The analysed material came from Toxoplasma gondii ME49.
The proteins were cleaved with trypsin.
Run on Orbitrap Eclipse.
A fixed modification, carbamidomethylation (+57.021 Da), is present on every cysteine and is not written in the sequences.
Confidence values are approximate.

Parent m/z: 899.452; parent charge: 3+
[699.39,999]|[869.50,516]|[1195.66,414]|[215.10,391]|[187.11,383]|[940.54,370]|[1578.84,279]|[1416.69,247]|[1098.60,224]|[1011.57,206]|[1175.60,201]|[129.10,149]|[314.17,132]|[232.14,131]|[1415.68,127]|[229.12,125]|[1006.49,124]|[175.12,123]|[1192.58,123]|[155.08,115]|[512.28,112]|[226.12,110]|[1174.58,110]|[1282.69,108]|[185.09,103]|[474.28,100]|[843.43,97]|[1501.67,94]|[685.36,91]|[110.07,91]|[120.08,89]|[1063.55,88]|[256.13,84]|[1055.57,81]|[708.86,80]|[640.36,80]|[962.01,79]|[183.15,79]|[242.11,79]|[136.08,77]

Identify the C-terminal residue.
Arginine [R].

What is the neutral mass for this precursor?
First m/z − 1.00728, then × 3: 2695.334 Da.

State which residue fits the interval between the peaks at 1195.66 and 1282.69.
Peak-to-peak difference 87.03; matches serine (S), residue mass 87.03.

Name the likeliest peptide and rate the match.
* DVVEEDSSEKPAGASPSAAGIPQWLR	0.99

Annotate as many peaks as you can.
* 175.12 = y1
* 474.28 = y3
* 699.39 = y5
* 869.50 = y7
* 940.54 = y8
* 1011.57 = y9
* 1098.60 = y10
* 1195.66 = y11
* 1282.69 = y12
* 1578.84 = y16
* 962.01 = y19++
* 215.10 = b2
* 314.17 = b3
* 1501.67 = b15
* 187.11 = a2
* 185.09 = internal SP
* 226.12 = internal PQ
* 229.12 = internal VE
* 256.13 = internal ASP

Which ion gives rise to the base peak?
The peak at m/z 699.39 is y5: the last 5 residues (PQWLR), charge 1+.

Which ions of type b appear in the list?
b2, b3 and b15.